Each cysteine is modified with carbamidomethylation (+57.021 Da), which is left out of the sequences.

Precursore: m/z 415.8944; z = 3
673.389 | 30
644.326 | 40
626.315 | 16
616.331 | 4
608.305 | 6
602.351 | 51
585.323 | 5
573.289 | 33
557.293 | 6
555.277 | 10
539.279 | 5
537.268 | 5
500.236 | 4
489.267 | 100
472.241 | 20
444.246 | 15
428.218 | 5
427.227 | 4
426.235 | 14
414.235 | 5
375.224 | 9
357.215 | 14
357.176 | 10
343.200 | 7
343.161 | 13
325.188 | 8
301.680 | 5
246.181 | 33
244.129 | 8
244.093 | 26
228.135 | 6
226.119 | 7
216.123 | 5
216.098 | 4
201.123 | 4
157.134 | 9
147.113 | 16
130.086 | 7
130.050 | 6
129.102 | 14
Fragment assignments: y1 at 147.113 | y2 at 246.181 | y3 at 375.224 | y4 at 489.267 | y5 at 602.351 | y5++ at 301.680 | y6 at 673.389 | b2 at 244.129 | b3 at 343.200 | b4 at 444.246 | b5 at 573.289 | b6 at 644.326 | y1-H2O at 129.102 | y1-NH3 at 130.086 | y3-H2O at 357.215 | y4-NH3 at 472.241 | y5-NH3 at 585.323 | b2-H2O at 226.119 | b3-H2O at 325.188 | b4-H2O at 426.235 | b5-H2O at 555.277 | b6-H2O at 626.315 | a6 at 616.331 | VT internal at 201.123 | NE-CO internal at 216.098 | LN internal at 228.135 | NE internal at 244.093 | NEV internal at 343.161 | LNE internal at 357.176 | EALN internal at 428.218
First choice: DKVTEALNEVK (very high, 99%)
PTMs: none; Formula: C53H92N14O20; Monoisotopic mass: 1244.6612 Da; Mass error: +0.1 ppm; Bonds covered: 9 of 10; Protein's organism: Ferrimicrobium acidiphilum

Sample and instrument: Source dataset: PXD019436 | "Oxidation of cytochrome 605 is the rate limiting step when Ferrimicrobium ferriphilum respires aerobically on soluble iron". This one is from Ferrimicrobium acidiphilum DSM 19497. Experimental condition: strain: DSM 19497; material: cells. enzyme=trypsin. The spectra come from Orbitrap Fusion, and fragmentation was by HCD.